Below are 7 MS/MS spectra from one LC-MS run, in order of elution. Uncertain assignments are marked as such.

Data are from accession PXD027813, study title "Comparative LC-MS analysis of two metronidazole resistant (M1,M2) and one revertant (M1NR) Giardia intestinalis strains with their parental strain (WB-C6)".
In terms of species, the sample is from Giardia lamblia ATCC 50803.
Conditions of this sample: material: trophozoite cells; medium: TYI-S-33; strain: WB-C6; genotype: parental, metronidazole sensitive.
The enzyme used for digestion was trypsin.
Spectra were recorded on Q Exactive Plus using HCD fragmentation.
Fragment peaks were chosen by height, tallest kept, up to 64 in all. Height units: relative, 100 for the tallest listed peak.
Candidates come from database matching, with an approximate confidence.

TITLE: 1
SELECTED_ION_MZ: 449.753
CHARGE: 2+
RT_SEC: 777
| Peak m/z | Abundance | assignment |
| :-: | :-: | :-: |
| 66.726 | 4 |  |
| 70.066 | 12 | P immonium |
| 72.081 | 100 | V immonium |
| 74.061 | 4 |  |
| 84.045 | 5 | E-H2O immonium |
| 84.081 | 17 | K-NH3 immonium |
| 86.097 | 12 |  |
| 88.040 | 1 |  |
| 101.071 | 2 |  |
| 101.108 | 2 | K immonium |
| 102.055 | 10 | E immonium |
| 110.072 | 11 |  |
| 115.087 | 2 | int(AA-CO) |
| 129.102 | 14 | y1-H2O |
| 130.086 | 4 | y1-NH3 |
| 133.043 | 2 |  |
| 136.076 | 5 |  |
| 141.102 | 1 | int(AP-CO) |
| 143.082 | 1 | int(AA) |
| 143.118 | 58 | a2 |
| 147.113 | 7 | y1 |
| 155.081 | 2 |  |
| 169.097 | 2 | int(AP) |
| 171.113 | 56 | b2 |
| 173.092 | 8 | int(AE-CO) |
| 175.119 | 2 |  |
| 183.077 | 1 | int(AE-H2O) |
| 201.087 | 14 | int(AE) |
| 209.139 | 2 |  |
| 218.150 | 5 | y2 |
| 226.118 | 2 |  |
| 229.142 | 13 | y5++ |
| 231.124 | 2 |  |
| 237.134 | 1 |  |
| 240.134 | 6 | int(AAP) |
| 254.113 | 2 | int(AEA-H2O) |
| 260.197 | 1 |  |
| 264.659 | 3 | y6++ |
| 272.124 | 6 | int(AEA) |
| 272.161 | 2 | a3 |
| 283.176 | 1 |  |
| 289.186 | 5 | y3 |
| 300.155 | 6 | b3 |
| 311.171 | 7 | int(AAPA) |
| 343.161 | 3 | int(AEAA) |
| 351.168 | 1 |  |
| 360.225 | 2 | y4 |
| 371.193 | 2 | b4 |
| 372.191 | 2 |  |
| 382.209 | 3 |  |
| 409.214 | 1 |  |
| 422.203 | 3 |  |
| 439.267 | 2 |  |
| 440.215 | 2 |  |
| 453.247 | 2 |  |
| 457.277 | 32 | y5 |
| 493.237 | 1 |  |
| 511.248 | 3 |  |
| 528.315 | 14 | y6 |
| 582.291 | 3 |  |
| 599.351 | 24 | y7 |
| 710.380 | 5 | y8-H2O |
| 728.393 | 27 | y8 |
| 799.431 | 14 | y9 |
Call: VAEAAPAAAK - 0.99
Modifications: none | Molecular formula: C39H67N11O13 | Calculated mass: 897.4920 Da | Stretches of unproven order: none

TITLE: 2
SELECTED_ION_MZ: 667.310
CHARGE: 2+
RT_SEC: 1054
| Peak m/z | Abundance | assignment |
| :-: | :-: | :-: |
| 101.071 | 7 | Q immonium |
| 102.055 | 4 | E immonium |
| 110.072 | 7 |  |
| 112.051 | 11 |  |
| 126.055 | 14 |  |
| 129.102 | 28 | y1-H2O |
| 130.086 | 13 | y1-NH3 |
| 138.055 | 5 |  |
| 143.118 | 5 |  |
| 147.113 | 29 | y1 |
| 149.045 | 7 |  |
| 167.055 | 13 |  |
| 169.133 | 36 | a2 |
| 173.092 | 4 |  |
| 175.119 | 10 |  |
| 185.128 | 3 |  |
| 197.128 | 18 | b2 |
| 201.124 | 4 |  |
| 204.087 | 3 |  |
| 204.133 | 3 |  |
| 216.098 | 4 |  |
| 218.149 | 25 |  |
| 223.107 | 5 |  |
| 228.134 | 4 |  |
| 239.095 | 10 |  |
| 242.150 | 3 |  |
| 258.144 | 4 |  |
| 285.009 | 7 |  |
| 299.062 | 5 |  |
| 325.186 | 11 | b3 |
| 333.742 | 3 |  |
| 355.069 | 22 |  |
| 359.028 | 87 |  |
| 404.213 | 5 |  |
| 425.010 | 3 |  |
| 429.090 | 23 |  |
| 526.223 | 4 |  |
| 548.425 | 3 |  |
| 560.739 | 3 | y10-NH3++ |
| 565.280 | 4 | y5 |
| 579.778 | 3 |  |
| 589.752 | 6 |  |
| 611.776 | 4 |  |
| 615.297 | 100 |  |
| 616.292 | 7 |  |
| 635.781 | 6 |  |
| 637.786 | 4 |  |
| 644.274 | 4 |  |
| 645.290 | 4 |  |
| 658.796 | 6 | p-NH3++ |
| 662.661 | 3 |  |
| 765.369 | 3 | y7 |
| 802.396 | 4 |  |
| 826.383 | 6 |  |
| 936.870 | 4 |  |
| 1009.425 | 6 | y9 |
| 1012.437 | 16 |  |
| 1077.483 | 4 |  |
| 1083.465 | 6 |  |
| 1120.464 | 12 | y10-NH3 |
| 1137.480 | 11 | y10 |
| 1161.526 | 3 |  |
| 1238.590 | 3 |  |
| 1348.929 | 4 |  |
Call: PVQEDAETDTTK - 0.75

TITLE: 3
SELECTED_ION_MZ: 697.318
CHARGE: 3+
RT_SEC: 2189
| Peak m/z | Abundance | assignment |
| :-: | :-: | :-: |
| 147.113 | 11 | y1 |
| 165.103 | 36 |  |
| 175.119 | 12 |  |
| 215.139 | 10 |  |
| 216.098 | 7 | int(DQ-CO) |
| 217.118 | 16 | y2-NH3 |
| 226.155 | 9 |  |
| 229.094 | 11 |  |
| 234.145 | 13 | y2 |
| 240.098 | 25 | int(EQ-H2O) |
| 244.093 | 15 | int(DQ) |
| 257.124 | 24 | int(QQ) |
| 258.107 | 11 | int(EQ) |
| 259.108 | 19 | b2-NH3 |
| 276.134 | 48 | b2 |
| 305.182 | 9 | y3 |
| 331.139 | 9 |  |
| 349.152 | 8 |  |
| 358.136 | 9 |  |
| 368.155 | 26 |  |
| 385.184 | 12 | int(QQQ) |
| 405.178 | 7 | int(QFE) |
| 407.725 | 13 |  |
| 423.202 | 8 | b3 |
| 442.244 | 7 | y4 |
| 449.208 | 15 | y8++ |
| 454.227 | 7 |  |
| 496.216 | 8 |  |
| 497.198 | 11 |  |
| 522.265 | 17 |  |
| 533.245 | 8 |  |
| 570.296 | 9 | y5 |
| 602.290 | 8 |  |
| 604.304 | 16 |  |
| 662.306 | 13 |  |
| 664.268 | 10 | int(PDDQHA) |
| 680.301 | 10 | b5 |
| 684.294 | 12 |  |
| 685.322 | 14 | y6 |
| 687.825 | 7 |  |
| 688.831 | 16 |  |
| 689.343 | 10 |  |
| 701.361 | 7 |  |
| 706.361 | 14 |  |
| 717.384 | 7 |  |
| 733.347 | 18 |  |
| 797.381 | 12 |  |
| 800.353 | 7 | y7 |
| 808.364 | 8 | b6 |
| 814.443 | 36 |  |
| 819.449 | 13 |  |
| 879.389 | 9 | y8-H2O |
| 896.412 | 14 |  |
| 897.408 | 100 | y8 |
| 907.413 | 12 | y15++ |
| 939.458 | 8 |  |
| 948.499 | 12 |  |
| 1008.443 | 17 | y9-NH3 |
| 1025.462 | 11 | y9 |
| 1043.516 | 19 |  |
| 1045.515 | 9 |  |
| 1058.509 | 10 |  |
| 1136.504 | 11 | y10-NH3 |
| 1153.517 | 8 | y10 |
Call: FQFEQQQQQPDDQHASK at M+1 - 0.99
Modifications: none | Molecular formula: C89H129N27O32 | Calculated mass: 2087.9297 Da | Stretches of unproven order: F1-Q2, E4-Q5

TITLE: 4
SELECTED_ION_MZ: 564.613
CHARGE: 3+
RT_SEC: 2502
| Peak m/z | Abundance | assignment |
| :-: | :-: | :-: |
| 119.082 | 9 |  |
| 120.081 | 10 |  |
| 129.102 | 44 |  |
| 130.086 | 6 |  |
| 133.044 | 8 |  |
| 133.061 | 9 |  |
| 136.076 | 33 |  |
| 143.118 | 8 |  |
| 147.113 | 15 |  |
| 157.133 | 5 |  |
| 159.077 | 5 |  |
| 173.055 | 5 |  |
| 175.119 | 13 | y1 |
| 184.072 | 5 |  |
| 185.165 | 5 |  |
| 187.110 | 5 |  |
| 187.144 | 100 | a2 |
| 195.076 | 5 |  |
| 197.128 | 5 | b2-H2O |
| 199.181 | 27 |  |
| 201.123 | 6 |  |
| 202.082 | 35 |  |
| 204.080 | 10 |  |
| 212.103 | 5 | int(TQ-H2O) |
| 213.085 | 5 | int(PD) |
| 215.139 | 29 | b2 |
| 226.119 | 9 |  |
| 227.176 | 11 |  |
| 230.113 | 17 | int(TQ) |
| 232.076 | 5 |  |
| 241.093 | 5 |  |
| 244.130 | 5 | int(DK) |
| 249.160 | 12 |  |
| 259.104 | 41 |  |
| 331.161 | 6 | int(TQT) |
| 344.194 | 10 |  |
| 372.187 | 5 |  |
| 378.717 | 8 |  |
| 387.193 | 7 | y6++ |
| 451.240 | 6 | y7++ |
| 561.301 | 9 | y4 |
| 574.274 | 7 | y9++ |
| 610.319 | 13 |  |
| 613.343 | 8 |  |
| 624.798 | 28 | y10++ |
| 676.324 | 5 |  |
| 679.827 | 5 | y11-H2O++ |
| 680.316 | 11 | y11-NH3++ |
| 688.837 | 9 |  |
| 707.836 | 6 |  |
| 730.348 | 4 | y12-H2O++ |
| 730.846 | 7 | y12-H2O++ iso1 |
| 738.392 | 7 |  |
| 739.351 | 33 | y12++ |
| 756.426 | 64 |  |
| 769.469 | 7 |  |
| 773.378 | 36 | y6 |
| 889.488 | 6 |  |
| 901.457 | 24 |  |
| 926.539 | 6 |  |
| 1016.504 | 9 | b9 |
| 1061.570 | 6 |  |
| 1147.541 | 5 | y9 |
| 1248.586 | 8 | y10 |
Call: TLTQTMDKPDD(+57.02)LTR - 0.70

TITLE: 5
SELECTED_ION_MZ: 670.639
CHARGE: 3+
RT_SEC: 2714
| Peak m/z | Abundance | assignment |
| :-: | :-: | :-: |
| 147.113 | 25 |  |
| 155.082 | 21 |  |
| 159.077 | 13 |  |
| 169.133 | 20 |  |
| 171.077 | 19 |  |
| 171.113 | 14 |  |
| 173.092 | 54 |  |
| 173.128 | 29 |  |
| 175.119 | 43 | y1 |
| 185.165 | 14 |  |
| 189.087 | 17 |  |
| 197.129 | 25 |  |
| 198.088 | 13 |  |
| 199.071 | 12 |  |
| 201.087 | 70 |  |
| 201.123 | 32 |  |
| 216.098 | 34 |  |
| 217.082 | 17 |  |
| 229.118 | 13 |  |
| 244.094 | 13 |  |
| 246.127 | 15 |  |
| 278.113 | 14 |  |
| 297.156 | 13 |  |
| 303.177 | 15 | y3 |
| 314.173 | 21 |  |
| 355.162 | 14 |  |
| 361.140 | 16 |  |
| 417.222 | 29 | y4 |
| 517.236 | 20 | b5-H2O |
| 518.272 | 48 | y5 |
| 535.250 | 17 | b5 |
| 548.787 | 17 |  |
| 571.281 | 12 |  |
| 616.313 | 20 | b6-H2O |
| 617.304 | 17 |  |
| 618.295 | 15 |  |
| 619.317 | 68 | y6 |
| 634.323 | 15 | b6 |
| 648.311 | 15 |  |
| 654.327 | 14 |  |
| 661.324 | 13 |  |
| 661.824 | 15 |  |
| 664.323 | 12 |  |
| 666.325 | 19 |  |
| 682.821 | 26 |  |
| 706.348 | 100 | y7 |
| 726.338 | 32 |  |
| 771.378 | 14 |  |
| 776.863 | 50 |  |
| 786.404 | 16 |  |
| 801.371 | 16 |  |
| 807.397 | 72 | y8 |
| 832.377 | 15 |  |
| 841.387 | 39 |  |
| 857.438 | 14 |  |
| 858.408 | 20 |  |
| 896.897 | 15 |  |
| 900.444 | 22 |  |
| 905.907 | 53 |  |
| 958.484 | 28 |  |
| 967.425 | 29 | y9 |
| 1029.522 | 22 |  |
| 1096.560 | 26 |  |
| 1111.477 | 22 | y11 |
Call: VGYNTVYTGSC(+57.02)TSTTNGAR at M+1 - 0.99
Modifications: carbamidomethylation on C11 | Molecular formula: C82H129N25O32S | Calculated mass: 2007.8956 Da | Stretches of unproven order: V1-T5, Y7-T8, G9-S10, G17-A18

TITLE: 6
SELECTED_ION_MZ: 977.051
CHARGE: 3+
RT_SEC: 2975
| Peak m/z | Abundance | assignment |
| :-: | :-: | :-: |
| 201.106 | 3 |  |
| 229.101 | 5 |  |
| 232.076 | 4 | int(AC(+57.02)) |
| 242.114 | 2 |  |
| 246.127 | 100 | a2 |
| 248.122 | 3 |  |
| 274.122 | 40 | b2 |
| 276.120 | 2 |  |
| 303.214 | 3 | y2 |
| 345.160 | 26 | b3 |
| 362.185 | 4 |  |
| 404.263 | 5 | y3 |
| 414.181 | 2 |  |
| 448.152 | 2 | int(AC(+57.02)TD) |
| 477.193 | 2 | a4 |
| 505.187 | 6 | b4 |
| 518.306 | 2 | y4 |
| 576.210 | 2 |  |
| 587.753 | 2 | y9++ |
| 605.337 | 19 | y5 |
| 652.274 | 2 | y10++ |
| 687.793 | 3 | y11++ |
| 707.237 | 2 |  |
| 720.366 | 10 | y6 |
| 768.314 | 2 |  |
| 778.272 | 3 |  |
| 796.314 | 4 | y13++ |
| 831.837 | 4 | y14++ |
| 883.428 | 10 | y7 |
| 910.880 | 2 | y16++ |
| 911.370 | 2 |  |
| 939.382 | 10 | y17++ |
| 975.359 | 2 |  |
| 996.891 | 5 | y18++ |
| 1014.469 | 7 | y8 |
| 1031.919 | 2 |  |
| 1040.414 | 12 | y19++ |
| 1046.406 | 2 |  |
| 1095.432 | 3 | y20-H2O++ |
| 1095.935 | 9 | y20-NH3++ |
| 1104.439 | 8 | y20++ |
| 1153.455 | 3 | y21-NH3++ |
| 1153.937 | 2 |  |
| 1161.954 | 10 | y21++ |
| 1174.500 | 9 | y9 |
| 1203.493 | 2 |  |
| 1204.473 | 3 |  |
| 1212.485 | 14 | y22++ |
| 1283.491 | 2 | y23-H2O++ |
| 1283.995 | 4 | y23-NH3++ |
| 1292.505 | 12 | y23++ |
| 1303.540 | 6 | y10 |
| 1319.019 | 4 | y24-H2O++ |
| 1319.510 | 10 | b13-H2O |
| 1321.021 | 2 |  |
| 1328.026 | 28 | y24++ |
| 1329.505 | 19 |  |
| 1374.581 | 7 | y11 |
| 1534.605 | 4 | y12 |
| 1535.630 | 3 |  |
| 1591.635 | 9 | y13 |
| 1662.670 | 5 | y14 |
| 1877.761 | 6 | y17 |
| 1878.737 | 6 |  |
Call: C(+57.02)IAC(+57.02)TDQSDGGTAGC(+57.02)AEC(+57.02)MYDSNTRK at M+1 - 0.99
Modifications: carbamidomethylation on C1, carbamidomethylation on C4, carbamidomethylation on C15 and carbamidomethylation on C18 | Molecular formula: C111H178N36O47S5 | Calculated mass: 2927.1249 Da | Stretches of unproven order: C1-I2, G11-T12, R25-K26

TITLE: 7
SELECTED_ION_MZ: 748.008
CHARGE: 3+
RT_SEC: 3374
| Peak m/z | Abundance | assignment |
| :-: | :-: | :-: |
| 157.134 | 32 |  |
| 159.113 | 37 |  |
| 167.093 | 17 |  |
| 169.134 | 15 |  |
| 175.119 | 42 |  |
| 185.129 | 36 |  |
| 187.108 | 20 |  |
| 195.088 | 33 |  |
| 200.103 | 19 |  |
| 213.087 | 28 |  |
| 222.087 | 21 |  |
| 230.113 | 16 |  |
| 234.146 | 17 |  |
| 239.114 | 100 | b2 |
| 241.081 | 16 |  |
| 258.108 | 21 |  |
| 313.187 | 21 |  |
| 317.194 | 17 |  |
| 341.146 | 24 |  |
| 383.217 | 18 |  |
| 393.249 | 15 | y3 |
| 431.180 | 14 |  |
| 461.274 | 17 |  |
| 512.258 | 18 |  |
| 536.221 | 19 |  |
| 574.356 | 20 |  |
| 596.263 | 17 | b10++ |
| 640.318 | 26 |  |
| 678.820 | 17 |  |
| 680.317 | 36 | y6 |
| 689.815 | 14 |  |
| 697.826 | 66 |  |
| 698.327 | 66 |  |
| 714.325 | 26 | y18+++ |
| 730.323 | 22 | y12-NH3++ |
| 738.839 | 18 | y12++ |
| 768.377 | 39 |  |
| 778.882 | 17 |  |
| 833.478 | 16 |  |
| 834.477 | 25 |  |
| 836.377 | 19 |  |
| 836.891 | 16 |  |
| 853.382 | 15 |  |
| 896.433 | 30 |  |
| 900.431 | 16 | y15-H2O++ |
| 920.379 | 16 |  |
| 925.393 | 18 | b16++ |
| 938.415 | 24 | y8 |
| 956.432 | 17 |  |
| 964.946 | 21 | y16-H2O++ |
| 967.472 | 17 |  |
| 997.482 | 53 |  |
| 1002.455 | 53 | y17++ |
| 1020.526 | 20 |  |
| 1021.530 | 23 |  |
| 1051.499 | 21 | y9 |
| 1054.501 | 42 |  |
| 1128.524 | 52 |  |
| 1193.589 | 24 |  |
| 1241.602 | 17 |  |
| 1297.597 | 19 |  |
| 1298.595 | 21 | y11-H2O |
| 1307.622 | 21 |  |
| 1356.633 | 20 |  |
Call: THGEILDC(+57.02)QHIEEN(+0.98)GDFVK - 0.55